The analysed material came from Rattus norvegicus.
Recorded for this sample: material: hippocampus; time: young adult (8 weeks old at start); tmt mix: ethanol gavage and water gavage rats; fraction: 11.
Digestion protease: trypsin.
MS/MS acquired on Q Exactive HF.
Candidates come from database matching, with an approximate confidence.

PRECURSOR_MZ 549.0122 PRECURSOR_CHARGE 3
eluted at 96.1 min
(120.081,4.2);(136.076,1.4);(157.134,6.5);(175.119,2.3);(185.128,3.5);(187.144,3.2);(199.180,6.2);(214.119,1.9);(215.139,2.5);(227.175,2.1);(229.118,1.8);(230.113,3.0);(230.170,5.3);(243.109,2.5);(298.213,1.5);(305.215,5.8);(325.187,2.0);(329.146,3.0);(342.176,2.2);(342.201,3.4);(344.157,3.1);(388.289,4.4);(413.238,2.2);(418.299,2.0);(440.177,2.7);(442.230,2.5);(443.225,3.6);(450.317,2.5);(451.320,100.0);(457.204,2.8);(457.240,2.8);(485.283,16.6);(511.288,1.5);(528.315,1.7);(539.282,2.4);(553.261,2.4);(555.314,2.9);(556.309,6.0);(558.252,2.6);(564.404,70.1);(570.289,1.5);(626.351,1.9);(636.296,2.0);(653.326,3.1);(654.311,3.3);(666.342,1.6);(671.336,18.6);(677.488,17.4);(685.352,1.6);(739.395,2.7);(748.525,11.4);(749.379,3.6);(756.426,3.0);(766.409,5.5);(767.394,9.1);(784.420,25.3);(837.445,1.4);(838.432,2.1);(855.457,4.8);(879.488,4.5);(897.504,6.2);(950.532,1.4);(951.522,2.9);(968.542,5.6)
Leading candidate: LTQNVDLLALLK(+304.21) [secure]
Modified residues: a TMTpro tag on K12; Formula: C69[13C]7H134N16[15N]2O21; Calculated mass: 1644.0146 Da; Mass error: +0.1 ppm; Share of listed intensity explained: 83%; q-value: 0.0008; Neutral mass: 1644.015 Da
What each peak is: 157.134 [int. LA-CO], 185.128 [int. LA], 187.144 [a2+], 199.180 [int. LL-CO], 214.119 [int. NV], 215.139 [b2+], 227.175 [int. LL], 229.118 [int. DL], 230.113 [int. TQ], 243.109 [int. QN], 298.213 [int. LLA], 305.215 [intact tag], 325.187 [b3-H2O+], 329.146 [int. NVD], 342.176 [int. QNV], 342.201 [int. DLL], 344.157 [int. TQN], 413.238 [int. DLLA], 442.230 [int. NVDL], 443.225 [int. TQNV], 451.320 [y1+], 457.204 [int. QNVD], 457.240 [b4+], 528.315 [a5+], 539.282 [b5-NH3+], 556.309 [b5+], 564.404 [y2+], 653.326 [b6-H2O+], 654.311 [b6-NH3+], 671.336 [b6+], 677.488 [y3+], 748.525 [y4+], 756.426 [a7+], 766.409 [b7-H2O+], 767.394 [b7-NH3+], 784.420 [b7+], 879.488 [b8-H2O+], 897.504 [b8+], 950.532 [b9-H2O+], 951.522 [b9-NH3+], 968.542 [b9+]